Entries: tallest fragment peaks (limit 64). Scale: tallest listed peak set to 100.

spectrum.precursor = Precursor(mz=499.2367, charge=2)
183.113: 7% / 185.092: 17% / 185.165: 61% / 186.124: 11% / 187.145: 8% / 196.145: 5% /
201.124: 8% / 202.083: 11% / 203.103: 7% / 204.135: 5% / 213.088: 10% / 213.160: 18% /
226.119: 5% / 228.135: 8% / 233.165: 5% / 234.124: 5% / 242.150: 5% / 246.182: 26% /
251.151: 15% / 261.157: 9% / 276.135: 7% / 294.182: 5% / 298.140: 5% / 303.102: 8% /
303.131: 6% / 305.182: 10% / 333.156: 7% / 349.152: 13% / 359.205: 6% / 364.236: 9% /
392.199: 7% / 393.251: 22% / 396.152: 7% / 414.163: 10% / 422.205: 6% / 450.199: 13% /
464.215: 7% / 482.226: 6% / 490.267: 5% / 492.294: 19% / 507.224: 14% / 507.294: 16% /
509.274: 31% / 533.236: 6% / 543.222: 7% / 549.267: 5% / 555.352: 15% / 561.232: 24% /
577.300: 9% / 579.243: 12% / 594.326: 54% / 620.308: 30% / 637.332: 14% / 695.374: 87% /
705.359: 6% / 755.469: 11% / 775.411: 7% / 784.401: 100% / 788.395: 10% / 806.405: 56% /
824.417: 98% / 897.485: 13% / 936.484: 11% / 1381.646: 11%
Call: (+42.01)-METSNFVK
ID confidence: very strong, 99%
Elemental formula: C43H68N10O15S | Calculated monoisotopic mass: 996.4586 Da | Share of listed intensity explained: 39% | Bonds covered: 6 of 7 | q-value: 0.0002 | Taxon: Saccharomyces cerevisiae | Observed mass: 996.459 Da | Stretches of unproven order: V7-K8
Fragment matches:
183.113: 7% = ? / 185.092: 17% = ? / 185.165: 61% = ? / 186.124: 11% = ? / 187.145: 8% = ? / 196.145: 5% = ? /
201.124: 8% = ? / 202.083: 11% = ? / 203.103: 7% = ? / 204.135: 5% = ? / 213.088: 10% = ? / 213.160: 18% = ? /
226.119: 5% = ? / 228.135: 8% = ? / 233.165: 5% = ? / 234.124: 5% = ? / 242.150: 5% = ? / 246.182: 26% = y2 /
251.151: 15% = ? / 261.157: 9% = ? / 276.135: 7% = ? / 294.182: 5% = ? / 298.140: 5% = ? / 303.102: 8% = b2 /
303.131: 6% = int TSN / 305.182: 10% = ? / 333.156: 7% = ? / 349.152: 13% = int SNF / 359.205: 6% = ? / 364.236: 9% = ? /
392.199: 7% = ? / 393.251: 22% = y3 / 396.152: 7% = ? / 414.163: 10% = ? / 422.205: 6% = ? / 450.199: 13% = int TSNF /
464.215: 7% = ? / 482.226: 6% = ? / 490.267: 5% = y4-NH3 / 492.294: 19% = ? / 507.224: 14% = ? / 507.294: 16% = y4 /
509.274: 31% = ? / 533.236: 6% = ? / 543.222: 7% = ? / 549.267: 5% = ? / 555.352: 15% = ? / 561.232: 24% = ? /
577.300: 9% = y5-NH3 / 579.243: 12% = ? / 594.326: 54% = y5 / 620.308: 30% = ? / 637.332: 14% = ? / 695.374: 87% = y6 /
705.359: 6% = ? / 755.469: 11% = ? / 775.411: 7% = ? / 784.401: 100% = ? / 788.395: 10% = ? / 806.405: 56% = y7-H2O /
824.417: 98% = y7 / 897.485: 13% = ? / 936.484: 11% = ? / 1381.646: 11% = ?

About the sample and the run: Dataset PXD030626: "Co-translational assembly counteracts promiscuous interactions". Source species: Saccharomyces cerevisiae. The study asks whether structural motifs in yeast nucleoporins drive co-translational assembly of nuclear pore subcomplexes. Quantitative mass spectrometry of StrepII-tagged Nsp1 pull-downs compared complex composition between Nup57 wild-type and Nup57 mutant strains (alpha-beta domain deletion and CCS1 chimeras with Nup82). Sample details: material: affinity pull-down eluate. The proteins had been digested by trypsin. The instrument in this experiment was Orbitrap Fusion Lumos. Fragment peaks have been charge-reduced to 1+ wherever their charge could be determined.